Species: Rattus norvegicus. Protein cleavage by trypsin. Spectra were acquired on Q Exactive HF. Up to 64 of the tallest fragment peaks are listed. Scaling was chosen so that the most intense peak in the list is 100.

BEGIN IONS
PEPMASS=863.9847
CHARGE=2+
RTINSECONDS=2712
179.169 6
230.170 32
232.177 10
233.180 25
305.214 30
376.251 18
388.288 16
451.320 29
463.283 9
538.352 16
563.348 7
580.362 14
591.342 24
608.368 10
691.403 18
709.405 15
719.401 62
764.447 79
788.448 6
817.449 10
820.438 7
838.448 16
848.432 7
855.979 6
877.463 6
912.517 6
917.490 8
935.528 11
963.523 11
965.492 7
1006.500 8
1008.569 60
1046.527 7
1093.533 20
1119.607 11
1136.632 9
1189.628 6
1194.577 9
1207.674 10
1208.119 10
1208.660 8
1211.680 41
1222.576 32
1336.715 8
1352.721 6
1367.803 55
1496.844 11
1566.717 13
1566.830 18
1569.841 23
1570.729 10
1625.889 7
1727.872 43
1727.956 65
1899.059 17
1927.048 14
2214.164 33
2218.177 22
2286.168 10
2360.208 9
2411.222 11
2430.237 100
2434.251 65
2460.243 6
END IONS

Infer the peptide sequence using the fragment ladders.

Precursor (2+) at m/z 863.9847: neutral mass 1725.955 Da.

y-ion ladder, read starting at the C-terminus, from H2O plus a proton (19.018):
y1 451.320: +432.302 = K(+304.21)
y2 538.352: +87.032 = S
y4 764.447: +226.095 = a gap that fits E + P (order open)
y6 1008.569: +244.122 = a gap that fits F + P, or L/I + M (order open)
y7 1136.632: +128.063 = Q
Last y -> MH+ (whole peptide): 590.33 = residues not identified by this step

b ladder, starting at 1.007 for a proton, read from the N-terminus:
b1 376.251: +375.244 = A with the terminal +304.21
b2 463.283: +87.032 = S
b3 591.342: +128.059 = Q
b4 719.401: +128.059 = Q
b6 963.523: +244.122 = a gap that fits F + P, or L/I + M (order open)

Combined: [TMTpro]-ASQQ[244.122][226.095]SK[TMTpro]. These steps give only the mass of each gap.

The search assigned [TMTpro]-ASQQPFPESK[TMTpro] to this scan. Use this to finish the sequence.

The gap of 244.122 is PF, calculated 244.121.
The gap of 226.095 is PE, calculated 226.095.
The whole peptide comes to 1725.955 Da, against 1725.955 measured.

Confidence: 0.99
Assigned peaks:
cleaved tag	305.214
b1	376.251
y1	451.320
b2	463.283
y2	538.352
a3	563.348
b3	591.342
a4	691.403
b4	719.401
y4	764.447
a6	935.528
b6	963.523
y6	1008.569
y7-NH3	1119.607
y7	1136.632